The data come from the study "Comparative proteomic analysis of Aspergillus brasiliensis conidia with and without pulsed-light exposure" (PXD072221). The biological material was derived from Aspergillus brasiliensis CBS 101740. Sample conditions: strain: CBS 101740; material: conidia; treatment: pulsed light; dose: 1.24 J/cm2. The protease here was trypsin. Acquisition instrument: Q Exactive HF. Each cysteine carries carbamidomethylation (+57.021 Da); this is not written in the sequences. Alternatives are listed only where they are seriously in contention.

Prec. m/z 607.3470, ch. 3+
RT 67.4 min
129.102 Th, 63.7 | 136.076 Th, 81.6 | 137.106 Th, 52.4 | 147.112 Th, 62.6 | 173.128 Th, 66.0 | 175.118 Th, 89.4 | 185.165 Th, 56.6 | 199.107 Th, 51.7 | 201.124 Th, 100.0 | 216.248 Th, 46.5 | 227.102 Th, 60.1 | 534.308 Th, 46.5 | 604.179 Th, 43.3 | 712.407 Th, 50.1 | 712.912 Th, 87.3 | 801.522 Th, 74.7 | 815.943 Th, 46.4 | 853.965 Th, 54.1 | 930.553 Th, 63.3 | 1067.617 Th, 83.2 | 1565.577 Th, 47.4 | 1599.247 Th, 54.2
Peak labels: 175.118 [y1], 534.308 [y9++], 712.407 [y13++], 801.522 [y7], 853.965 [y16++], 930.553 [y8], 1067.617 [y9]
Matches:
* LGPELAATHETLVSILR	high
PTMs: none | Molecular formula: C81H138N22O25 | Monoisotopic mass: 1819.0203 Da | Backbone bonds with an ion: 6 of 16 | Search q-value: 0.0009 | Order taken from the database: G2-E4, L5-T8, T11-L16